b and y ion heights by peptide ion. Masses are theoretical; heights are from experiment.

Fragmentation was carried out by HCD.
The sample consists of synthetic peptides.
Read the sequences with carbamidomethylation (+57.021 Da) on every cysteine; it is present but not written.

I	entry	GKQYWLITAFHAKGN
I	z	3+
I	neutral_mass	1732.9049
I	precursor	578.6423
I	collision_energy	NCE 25
# mass,relative abundance,Ion
133.061,0.246,y1
186.124,0.953,b2
190.082,0.056,y2
195.111,0.058,y4^2+
263.640,0.189,y5^2+
314.182,0.298,b3
318.177,0.116,y3
337.174,0.158,y6^2+
372.693,0.130,y7^2+
388.708,0.097,b6^2+
389.214,0.340,y4
423.217,0.500,y8^2+
445.250,0.078,b7^2+
477.246,0.122,b4
479.759,0.251,y9^2+
495.774,0.089,b8^2+
526.273,0.394,y5
536.301,0.259,y10^2+
629.341,0.422,y11^2+
663.325,0.141,b5
673.342,0.370,y6
673.356,0.370,b11^2+
708.875,0.083,b12^2+
710.872,0.786,y12^2+
744.379,0.364,y7
772.922,0.055,b13^2+
774.902,1.000,y13^2+
776.409,0.298,b6
801.433,0.082,b14^2+
845.426,0.675,y8
889.493,0.110,b7
958.510,0.161,y9
1061.578,0.091,b9
1071.595,0.080,y10
1257.674,0.036,y11

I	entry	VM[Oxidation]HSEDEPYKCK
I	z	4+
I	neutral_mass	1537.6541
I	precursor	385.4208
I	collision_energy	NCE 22
# mass,relative abundance,Ion
147.113,0.003,y1
192.589,0.032,b3^2+
236.105,0.009,b4^2+
300.626,0.018,b5^2+
307.143,0.041,y2
348.181,0.246,y5^2+
358.139,0.049,b6^2+
384.170,0.035,b3
385.838,0.057,y9^3+
412.702,0.067,y6^2+
422.661,0.056,b7^2+
431.524,0.066,y10^3+
435.238,0.054,y3
464.857,0.008,b11^3+
470.216,0.094,y7^2+
471.187,0.050,b8^2+
480.536,1.000,y11^3+
534.737,0.039,y8^2+
578.253,0.100,y9^2+
598.302,0.033,y4
600.245,0.008,b5
646.782,0.020,y10^2+
695.354,0.047,y5
715.272,0.029,b6
844.314,0.019,b7

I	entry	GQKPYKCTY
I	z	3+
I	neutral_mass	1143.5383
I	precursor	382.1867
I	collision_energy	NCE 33
# mass,relative abundance,Ion
182.081,1.000,y1
186.087,0.276,b2
416.189,0.123,y6^2+
443.159,0.086,y3
571.254,0.334,y4
574.298,0.092,b5
734.318,0.174,y5
831.371,0.367,y6

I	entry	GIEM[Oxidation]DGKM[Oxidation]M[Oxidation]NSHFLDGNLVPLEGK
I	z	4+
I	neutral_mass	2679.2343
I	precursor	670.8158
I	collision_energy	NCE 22
# mass,relative abundance,Ion
204.134,0.009,y2
272.160,0.189,y5^2+
321.695,0.039,y6^2+
333.177,0.012,y3
543.314,1.000,y5
562.218,0.007,b5
642.382,0.104,y6
642.599,0.088,b17^3+
680.294,0.084,b18^3+
713.317,0.022,b19^3+
755.466,0.010,y7
837.384,0.009,y22^3+
877.863,0.011,b15^2+
906.373,0.040,b16^2+
963.395,0.578,b17^2+
1019.937,0.603,b18^2+
1069.471,0.085,b19^2+

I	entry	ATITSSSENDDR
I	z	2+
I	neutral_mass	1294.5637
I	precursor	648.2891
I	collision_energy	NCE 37
# mass,relative abundance,Ion
173.092,0.259,b2
175.119,0.350,y1
286.176,0.031,b3
290.146,0.431,y2
387.224,0.073,b4
519.216,0.157,y4
648.258,0.086,y5
735.290,0.254,y6
822.322,0.441,y7
909.354,0.807,y8
1010.402,1.000,y9
1123.486,0.182,y10

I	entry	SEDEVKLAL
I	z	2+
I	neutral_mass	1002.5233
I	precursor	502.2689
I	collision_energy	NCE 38
# mass,relative abundance,Ion
132.102,0.411,y1
203.139,0.199,y2
217.082,1.000,b2
316.223,0.032,y3
332.109,0.334,b3
401.203,0.006,b7^2+
444.318,0.476,y4
461.151,0.252,b4
543.386,0.158,y5
560.220,0.086,b5
672.429,0.038,y6
688.315,0.018,b6
787.456,0.079,y7
801.399,0.097,b7
872.436,0.034,b8

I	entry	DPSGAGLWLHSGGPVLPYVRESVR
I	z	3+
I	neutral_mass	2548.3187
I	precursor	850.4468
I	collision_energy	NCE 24
# mass,relative abundance,Ion
175.119,0.100,y1
213.087,0.064,b2
300.119,0.079,b3
357.140,0.060,b4
361.219,0.042,y3
428.178,0.204,b5
485.199,0.117,b6
503.277,0.157,y8^2+
559.819,0.046,y9^2+
598.283,0.346,b7
657.880,0.035,y11^2+
686.391,0.047,y12^2+
714.902,0.201,y13^2+
758.418,0.429,y14^2+
772.896,0.016,b16^2+
784.362,0.215,b8
826.947,1.000,y15^2+
883.489,0.523,y16^2+
897.446,0.172,b9
902.954,0.025,b18^2+
976.529,0.611,y17^2+
1005.548,0.024,y8
1033.071,0.096,y18^2+
1034.505,0.092,b10
1061.581,0.358,y19^2+
1095.061,0.012,b21^2+
1097.100,0.101,y20^2+
1121.537,0.042,b11
1125.611,0.194,y21^2+
1169.127,0.131,y22^2+
1235.580,0.012,b13
1431.702,0.019,b15
1544.786,0.025,b16

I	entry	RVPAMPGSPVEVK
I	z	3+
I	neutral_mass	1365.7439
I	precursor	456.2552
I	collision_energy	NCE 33
# mass,relative abundance,Ion
147.113,0.096,y1
177.118,0.006,b3^2+
246.181,0.117,y2
256.177,0.072,b2
278.157,0.001,b5^2+
286.176,0.052,y5^2+
326.684,0.003,b6^2+
329.692,0.006,y6^2+
353.230,0.008,b3
355.194,0.002,b7^2+
375.224,0.051,y3
406.729,0.236,y8^2+
424.267,1.000,b4
472.250,0.004,y9^2+
474.292,0.025,y4
555.307,0.441,b5
571.345,0.172,y5
658.377,0.065,y6
709.381,0.025,b7
715.398,0.155,y7
796.413,0.009,b8
812.451,0.200,y8

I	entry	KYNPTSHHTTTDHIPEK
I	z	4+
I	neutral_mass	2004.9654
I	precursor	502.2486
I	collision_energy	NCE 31
# mass,relative abundance,Ion
136.074,0.191,imm(Y)
147.113,0.251,y1
187.108,0.013,y3^2+
276.155,0.087,y2
292.166,0.036,b2
312.179,0.125,y5^2+
369.693,0.014,y6^2+
373.208,1.000,y3
393.532,0.094,y10^3+
406.208,0.060,b3
414.704,0.012,b7^2+
420.217,0.029,y7^2+
439.218,0.032,y11^3+
461.881,0.010,b12^3+
470.740,0.035,y8^2+
483.233,0.035,b8^2+
486.292,0.145,y4
507.567,0.220,b13^3+
521.264,0.113,y9^2+
533.757,0.017,b9^2+
534.262,0.186,y14^3+
545.262,0.015,b14^3+
572.276,0.056,y15^3+
589.794,0.094,y10^2+
620.627,0.061,b16^3+
623.351,0.038,y5
626.631,0.056,y16^3+
658.323,0.035,y11^2+
691.341,0.044,b6
692.318,0.418,b12^2+
701.839,0.045,y12^2+
760.847,0.279,b13^2+
800.889,0.193,y14^2+
817.390,0.050,b14^2+
828.400,0.107,b7
839.426,0.017,y7
857.911,0.015,y15^2+
1041.521,0.015,y9
1383.629,0.012,b12

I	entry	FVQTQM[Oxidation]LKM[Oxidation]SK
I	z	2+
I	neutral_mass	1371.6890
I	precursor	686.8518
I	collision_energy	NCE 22
# mass,relative abundance,Ion
147.113,0.126,y1
234.145,0.158,y2
247.144,0.146,b2
375.203,0.169,b3
381.180,0.280,y3
509.275,0.136,y4
563.783,1.000,y9^2+
613.318,0.174,y10^2+
613.799,0.105,b10^2+
751.344,0.071,b6
769.395,0.156,y6
864.428,0.068,b7
897.453,0.090,y7
992.523,0.094,b8
998.501,0.305,y8
1126.559,0.199,y9
1139.559,0.110,b9
1226.591,0.092,b10

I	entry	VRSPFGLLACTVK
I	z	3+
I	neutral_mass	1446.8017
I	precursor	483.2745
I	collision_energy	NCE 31
# mass,relative abundance,Ion
147.113,0.105,y1
220.634,0.011,b4^2+
246.181,0.072,y2
256.177,0.028,b2
289.652,0.025,y5^2+
322.679,0.043,b6^2+
343.209,0.079,b3
346.194,0.110,y6^2+
347.229,0.097,y3
379.221,0.070,b7^2+
435.763,0.009,b8^2+
440.262,0.022,b4
507.260,0.279,y4
578.297,0.944,y5
587.330,0.112,b5
644.352,1.000,b6
691.381,0.727,y6
757.436,0.709,b7
804.465,0.044,y7
861.486,0.156,y8
870.520,0.039,b8

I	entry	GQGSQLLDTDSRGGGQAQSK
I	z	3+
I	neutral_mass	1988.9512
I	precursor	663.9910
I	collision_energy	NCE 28
# mass,relative abundance,Ion
147.113,0.046,y1
186.087,0.340,b2
234.145,0.044,y2
243.109,0.082,b3
330.141,0.033,b4
488.252,0.237,y10^2+
545.765,0.036,y11^2+
571.283,0.027,b6
596.289,0.201,y12^2+
653.803,0.428,y13^2+
658.315,0.378,b13^2+
710.345,0.648,y14^2+
732.363,0.022,y8
766.887,0.508,y15^2+
830.916,0.184,y16^2+
874.432,0.203,y17^2+
902.943,1.000,y18^2+
975.497,0.027,y10
1015.469,0.027,b10
1306.598,0.027,y13